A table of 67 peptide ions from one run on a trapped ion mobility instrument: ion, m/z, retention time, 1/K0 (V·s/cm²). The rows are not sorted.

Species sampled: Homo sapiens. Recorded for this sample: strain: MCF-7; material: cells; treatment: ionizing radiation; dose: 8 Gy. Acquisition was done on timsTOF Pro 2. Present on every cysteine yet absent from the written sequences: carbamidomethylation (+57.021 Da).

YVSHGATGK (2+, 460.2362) RT 4.5 min; 1/K0 = 0.797
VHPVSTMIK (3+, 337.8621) RT 18.3 min; 1/K0 = 0.755
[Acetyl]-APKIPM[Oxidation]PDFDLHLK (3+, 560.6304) RT 51.8 min; 1/K0 = 0.842
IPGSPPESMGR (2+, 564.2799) RT 21.1 min; 1/K0 = 0.886
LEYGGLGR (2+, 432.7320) RT 24.7 min; 1/K0 = 0.795
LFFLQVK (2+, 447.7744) RT 49.4 min; 1/K0 = 0.826
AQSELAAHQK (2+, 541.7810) RT 10.4 min; 1/K0 = 0.900
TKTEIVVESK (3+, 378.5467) RT 18.9 min; 1/K0 = 0.728
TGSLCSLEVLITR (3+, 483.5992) RT 35.9 min; 1/K0 = 0.795
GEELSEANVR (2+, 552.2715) RT 18.0 min; 1/K0 = 0.885
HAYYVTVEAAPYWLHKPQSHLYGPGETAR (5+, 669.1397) RT 35.8 min; 1/K0 = 0.961
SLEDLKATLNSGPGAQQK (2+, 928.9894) RT 37.3 min; 1/K0 = 1.143
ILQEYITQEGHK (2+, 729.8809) RT 25.3 min; 1/K0 = 1.032
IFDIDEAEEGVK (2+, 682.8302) RT 38.6 min; 1/K0 = 0.996
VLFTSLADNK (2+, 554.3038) RT 33.7 min; 1/K0 = 0.874
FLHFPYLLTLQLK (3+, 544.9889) RT 57.2 min; 1/K0 = 0.832
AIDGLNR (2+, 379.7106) RT 17.3 min; 1/K0 = 0.750
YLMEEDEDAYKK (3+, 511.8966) RT 22.1 min; 1/K0 = 0.798
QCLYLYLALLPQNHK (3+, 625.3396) RT 53.6 min; 1/K0 = 0.923
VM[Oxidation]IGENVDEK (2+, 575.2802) RT 19.3 min; 1/K0 = 0.894
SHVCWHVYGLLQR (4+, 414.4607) RT 35.0 min; 1/K0 = 0.759
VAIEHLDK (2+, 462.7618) RT 16.5 min; 1/K0 = 0.845
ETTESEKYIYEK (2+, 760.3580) RT 26.0 min; 1/K0 = 0.999
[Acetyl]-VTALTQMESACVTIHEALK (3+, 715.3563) RT 33.4 min; 1/K0 = 0.970
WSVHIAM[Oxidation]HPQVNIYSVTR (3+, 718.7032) RT 36.5 min; 1/K0 = 1.010
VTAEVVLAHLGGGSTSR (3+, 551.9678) RT 37.7 min; 1/K0 = 0.876
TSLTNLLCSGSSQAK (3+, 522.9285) RT 44.9 min; 1/K0 = 0.824
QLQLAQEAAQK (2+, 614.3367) RT 22.9 min; 1/K0 = 0.918
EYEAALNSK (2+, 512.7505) RT 16.6 min; 1/K0 = 0.857
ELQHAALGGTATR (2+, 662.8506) RT 15.3 min; 1/K0 = 0.954
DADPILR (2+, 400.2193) RT 24.9 min; 1/K0 = 0.768
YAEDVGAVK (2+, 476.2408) RT 22.9 min; 1/K0 = 0.830
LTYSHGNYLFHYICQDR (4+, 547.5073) RT 36.6 min; 1/K0 = 0.855
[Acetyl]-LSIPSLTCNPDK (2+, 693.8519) RT 38.5 min; 1/K0 = 0.994
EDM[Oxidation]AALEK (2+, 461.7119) RT 12.2 min; 1/K0 = 0.812
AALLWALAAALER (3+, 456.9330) RT 51.5 min; 1/K0 = 0.786
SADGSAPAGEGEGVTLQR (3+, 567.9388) RT 22.0 min; 1/K0 = 0.854
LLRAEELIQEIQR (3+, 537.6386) RT 52.8 min; 1/K0 = 0.841
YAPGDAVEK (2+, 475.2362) RT 14.8 min; 1/K0 = 0.820
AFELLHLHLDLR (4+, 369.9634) RT 50.0 min; 1/K0 = 0.762
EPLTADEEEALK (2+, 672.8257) RT 24.3 min; 1/K0 = 0.978
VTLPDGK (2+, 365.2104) RT 19.0 min; 1/K0 = 0.723
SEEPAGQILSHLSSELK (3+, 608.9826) RT 48.0 min; 1/K0 = 0.865
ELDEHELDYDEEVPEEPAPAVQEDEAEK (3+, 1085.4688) RT 35.7 min; 1/K0 = 1.055
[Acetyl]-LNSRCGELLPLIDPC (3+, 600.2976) RT 47.9 min; 1/K0 = 0.891
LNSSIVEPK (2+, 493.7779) RT 21.8 min; 1/K0 = 0.839
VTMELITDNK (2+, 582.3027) RT 28.7 min; 1/K0 = 0.911
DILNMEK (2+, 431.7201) RT 30.4 min; 1/K0 = 0.803
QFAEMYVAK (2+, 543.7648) RT 30.3 min; 1/K0 = 0.892
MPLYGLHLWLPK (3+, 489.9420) RT 53.2 min; 1/K0 = 0.870
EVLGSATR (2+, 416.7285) RT 14.4 min; 1/K0 = 0.780
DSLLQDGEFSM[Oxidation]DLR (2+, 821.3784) RT 43.7 min; 1/K0 = 1.060
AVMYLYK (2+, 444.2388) RT 31.0 min; 1/K0 = 0.784
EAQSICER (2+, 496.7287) RT 11.4 min; 1/K0 = 0.822
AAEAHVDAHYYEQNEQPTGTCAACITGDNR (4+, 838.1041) RT 24.7 min; 1/K0 = 1.054
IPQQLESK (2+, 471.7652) RT 34.7 min; 1/K0 = 0.839
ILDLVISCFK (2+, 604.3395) RT 53.3 min; 1/K0 = 0.942
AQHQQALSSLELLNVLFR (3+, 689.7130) RT 58.9 min; 1/K0 = 0.908
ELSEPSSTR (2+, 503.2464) RT 12.5 min; 1/K0 = 0.825
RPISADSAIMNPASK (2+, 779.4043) RT 23.8 min; 1/K0 = 1.032
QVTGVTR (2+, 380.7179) RT 11.1 min; 1/K0 = 0.753
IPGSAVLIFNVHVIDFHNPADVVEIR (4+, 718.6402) RT 56.5 min; 1/K0 = 0.981
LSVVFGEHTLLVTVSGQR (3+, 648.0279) RT 48.9 min; 1/K0 = 0.950
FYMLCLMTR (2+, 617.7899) RT 52.6 min; 1/K0 = 0.968
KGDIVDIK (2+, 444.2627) RT 18.8 min; 1/K0 = 0.807
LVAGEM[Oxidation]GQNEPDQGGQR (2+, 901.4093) RT 13.7 min; 1/K0 = 1.062
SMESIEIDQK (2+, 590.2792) RT 24.3 min; 1/K0 = 0.907